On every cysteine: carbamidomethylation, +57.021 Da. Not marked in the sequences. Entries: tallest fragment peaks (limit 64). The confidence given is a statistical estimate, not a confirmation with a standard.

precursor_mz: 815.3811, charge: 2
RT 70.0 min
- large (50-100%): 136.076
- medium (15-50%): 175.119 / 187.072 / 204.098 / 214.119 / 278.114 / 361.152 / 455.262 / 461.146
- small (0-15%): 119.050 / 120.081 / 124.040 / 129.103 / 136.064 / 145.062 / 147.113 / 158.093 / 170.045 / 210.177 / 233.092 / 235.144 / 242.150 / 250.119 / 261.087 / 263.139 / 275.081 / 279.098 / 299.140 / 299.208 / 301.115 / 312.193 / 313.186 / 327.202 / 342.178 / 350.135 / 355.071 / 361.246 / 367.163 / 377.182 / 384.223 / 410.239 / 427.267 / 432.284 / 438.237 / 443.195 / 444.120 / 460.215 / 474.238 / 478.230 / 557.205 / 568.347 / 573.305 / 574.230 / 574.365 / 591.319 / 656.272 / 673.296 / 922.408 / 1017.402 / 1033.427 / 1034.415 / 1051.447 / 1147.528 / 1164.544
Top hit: VNYTICNGEIVYNA
Assignment confidence: 99%
Not ruled out: none found
Formula: C71H108N18O24S; Theoretical neutral mass: 1628.7505 Da; Precursor error: -1.7 ppm; Explained intensity: 55%; Cleavages seen: 9 of 13; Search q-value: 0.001; Neutral mass: 1628.748 Da
What each peak is:
immonium Y: 136.076
y2-17: 187.072
y2: 204.098
b2: 214.119
int. VY-28: 235.144
int. NY-28: 250.119
int. VY: 263.139
int. CN: 275.081
int. NY: 278.114
int. NGE: 301.115
y3-17: 350.135
y3: 367.163
b3: 377.182
b4-18: 460.215
int. CNGE: 461.146
b4: 478.230
b5-18: 573.305
b5: 591.319
b8: 922.408
b9-17: 1034.415
b9: 1051.447
b10: 1164.544

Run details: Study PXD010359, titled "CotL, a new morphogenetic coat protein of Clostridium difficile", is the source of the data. Origin (species): Clostridioides difficile 630. Recorded for this sample: strain: 630; material: spores; extract: total spore proteins, urea 8 M. Digestion enzyme: trypsin. The spectra come from Q Exactive HF, and fragmentation was by HCD.